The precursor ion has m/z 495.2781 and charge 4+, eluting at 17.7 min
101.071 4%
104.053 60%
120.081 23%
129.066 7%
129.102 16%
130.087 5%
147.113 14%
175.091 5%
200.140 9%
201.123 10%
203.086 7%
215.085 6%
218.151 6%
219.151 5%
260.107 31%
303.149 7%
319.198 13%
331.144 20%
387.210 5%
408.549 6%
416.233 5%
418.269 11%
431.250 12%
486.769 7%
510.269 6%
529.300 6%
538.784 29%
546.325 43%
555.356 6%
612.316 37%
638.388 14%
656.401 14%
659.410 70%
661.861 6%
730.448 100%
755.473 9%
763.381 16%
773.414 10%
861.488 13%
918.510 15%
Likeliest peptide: KLIEATVFGAETKEDAKK
Estimated confidence: 0.90
Modified residues: none
Elemental formula: C88H148N22O29
Calculated monoisotopic mass: 1977.0783 Da
Intensity explained: 27%
Backbone bonds with an ion: 6 of 17
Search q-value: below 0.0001
Protein's organism: Methanococcus maripaludis
Neutral mass: 1977.083 Da
Residues whose order the peaks leave open: K1-A5, A10-K17
Peak labels: y1 147.113, y9^2 510.269, y10^2 538.784, y11^2 612.316, y11^3 408.549, y12^2 661.861, b5 555.356, b6 656.401, b7 755.473, y1-H2O 129.102, y1-NH3 130.087, b6-H2O 638.388, immonium F 120.081

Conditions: Species listed for the study: Nitratidesulfovibrio vulgaris str. Hildenborough and Methanococcus maripaludis S2. Recorded for this sample: treatment: monoculture; material: whole cells; medium: CCMA medium, anaerobic, 37 °C; time: stationary phase. The proteins had been digested by trypsin. The peptide ions were fragmented by HCD; the mass spectrometer was Orbitrap Exploris 480.